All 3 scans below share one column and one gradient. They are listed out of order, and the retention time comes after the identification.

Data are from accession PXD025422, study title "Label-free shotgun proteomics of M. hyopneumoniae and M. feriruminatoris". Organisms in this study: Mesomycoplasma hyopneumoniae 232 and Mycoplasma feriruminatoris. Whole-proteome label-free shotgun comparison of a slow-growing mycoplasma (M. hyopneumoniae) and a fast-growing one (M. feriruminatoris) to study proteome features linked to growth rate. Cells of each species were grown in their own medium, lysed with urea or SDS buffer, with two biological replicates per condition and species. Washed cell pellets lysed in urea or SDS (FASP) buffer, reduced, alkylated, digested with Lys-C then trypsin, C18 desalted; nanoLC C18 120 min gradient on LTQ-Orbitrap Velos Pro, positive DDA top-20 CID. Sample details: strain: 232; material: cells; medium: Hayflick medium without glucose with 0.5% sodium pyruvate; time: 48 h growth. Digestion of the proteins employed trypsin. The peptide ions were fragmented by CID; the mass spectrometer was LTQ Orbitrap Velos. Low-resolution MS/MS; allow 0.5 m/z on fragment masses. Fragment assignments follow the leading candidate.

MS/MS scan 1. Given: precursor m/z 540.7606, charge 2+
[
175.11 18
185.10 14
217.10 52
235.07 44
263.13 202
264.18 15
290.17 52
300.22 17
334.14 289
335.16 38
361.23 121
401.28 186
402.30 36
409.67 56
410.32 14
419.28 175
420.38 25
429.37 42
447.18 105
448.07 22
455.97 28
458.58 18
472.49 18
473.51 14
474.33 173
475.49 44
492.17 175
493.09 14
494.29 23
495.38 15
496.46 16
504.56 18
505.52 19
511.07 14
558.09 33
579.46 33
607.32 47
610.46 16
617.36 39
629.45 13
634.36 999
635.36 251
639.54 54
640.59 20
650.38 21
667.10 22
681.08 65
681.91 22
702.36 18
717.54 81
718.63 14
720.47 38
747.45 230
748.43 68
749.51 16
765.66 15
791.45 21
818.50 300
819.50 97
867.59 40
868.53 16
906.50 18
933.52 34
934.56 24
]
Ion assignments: y2 = 290.17; y3 = 361.23; y4 = 474.33; y5 = 634.36; y6 = 747.45; y7 = 818.50; y8 = 933.52; b2 = 263.13; b3 = 334.14; b4 = 447.18; b5 = 607.32; b6 = 720.47; b7 = 791.45; b8 = 906.50; y5-NH3 = 617.36; b4-H2O = 429.37; a2 = 235.07; a4 = 419.28; b4 iso1 = 448.07; y4 iso1 = 475.49; y5 iso1 = 635.36; y6 iso1 = 748.43; y7 iso1 = 819.50; y8 iso1 = 934.56
Suggested sequence: FDAIC(+57.02)LADR (secure)
RT (min): 64.3

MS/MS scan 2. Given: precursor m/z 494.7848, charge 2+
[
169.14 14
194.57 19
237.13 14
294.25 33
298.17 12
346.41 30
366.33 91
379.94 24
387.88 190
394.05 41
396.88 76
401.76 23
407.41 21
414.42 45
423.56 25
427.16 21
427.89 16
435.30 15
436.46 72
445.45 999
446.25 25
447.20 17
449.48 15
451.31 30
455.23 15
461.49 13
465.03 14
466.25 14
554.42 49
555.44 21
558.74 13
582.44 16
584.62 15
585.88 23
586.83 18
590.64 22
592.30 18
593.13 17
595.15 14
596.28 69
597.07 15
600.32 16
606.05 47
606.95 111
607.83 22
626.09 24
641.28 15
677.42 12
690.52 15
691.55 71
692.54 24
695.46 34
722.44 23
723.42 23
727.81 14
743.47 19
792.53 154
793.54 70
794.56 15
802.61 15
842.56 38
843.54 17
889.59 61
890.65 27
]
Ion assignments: y2 = 294.25; y3 = 407.41; y5 = 691.55; y5++ = 346.41; y6 = 792.53; y6++ = 396.88; y7 = 889.59; y7++ = 445.45; b6 = 695.46; b7 = 842.56; y6-H2O++ = 387.88; y5 iso1 = 692.54; y6 iso1 = 793.54; b7 iso1 = 843.54; y7 iso1 = 890.65
Suggested sequence: VPTHFIFK (secure)
RT (min): 56.6

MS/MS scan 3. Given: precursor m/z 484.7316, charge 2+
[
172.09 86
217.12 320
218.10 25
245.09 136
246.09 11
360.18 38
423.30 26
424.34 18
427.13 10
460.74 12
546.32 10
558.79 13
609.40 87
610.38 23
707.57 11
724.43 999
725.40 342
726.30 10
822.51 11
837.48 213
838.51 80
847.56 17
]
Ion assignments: y3 = 423.30; y4 = 609.40; y5 = 724.43; y6 = 837.48; b2 = 245.09; b3 = 360.18; b4 = 546.32; b6 = 822.51; a2 = 217.12; y4 iso1 = 610.38; y5 iso1 = 725.40; y6 iso1 = 838.51
Suggested sequence: MIDWFEK (secure)
RT (min): 79.8